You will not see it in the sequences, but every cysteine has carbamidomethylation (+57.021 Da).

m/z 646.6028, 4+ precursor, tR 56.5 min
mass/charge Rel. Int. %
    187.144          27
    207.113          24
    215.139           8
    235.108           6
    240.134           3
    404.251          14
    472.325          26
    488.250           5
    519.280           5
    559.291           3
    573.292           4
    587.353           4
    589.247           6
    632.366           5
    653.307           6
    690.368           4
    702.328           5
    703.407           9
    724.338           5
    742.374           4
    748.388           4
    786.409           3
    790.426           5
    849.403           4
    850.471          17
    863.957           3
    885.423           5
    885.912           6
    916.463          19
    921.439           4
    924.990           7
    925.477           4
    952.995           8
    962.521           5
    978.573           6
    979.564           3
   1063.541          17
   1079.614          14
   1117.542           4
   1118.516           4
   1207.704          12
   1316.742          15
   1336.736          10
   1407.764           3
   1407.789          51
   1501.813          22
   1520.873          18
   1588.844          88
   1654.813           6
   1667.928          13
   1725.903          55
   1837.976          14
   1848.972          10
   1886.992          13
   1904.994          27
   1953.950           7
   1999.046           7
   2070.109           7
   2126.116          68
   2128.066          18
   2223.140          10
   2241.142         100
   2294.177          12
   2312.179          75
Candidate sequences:
1. TIIKESDEFIAEKTKFALDTGVK, 99%
Formula: C117H191N27O38; Mass error: -0.9 ppm; Matched intensity: 28%; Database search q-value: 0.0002; Stretches of unproven order: T1-I2, I3-K4, S6-E8, T20-K23
Fragment assignments: 187.14: a2, 215.14: b2, 404.25: y4, 519.28: y5, 632.37: y6, 703.41: y7, 790.43: y21+++, 850.47: y8, 916.46: b8, 978.57: y9, 1063.54: b9, 1079.61: y10, 1207.70: y11, 1336.74: y12, 1407.79: y13, 1520.87: y14, 1667.93: y15, 1999.05: y18, 2128.07: y19

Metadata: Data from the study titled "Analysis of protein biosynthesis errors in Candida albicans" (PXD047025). Sample from Candida albicans. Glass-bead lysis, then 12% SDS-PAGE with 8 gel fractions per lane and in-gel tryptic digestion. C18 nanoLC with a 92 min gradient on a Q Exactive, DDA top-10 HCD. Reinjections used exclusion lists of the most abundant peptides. Sample details: strain: T0; genotype: wild type; material: cells; medium: YPD; time: exponential phase (OD 1.0-1.5). enzyme=trypsin. Source instrument: Q Exactive.